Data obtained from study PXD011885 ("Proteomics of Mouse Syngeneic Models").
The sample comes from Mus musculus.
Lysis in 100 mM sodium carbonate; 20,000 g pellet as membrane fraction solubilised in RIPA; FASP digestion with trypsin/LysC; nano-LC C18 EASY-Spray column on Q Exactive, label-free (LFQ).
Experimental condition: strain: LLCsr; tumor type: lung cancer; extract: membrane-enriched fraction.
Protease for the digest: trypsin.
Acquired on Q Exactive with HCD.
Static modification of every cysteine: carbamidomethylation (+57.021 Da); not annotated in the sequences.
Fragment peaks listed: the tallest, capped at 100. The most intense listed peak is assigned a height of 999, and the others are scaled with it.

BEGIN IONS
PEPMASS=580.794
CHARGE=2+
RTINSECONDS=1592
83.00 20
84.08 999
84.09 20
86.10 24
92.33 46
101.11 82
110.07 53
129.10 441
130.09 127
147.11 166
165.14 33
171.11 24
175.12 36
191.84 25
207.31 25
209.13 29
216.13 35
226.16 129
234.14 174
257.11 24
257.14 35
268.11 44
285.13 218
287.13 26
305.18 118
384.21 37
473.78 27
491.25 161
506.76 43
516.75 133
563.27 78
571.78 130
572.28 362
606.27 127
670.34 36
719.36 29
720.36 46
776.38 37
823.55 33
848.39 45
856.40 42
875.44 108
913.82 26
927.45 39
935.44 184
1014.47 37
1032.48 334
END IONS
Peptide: KPSELN[Deamidated]GEASK
Reliability: 99%
Lower-ranked matches: n/a
PTMs: deamidation on N6
Elemental formula: C48H81N13O20
Theoretical neutral mass: 1159.5721 Da
Cleavages seen: 9 of 10
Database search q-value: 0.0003
From protein: CD44 antigen (Cd44, P15379)
Measured neutral mass: 1159.573 Da
Order not fixed by the main ion series: G7-E8
Peak assignments: 84.08 immonium K-NH3; 86.10 immonium L/I; 101.11 a(1); 129.10 y(1)-H2O; 130.09 y(1)-NH3; 147.11 y(1); 209.13 b(2)-NH3; 216.13 y(2)-H2O; 226.16 b(2); 234.14 y(2); 305.18 y(3); 491.25 y(5); 516.75 y(10)++; 571.78 precursor-H2O++; 572.28 precursor-NH3++; 606.27 y(6); 670.34 b(6); 719.36 y(7); 848.39 y(8); 856.40 b(8); 927.45 b(9); 935.44 y(9); 1014.47 b(10); 1032.48 y(10)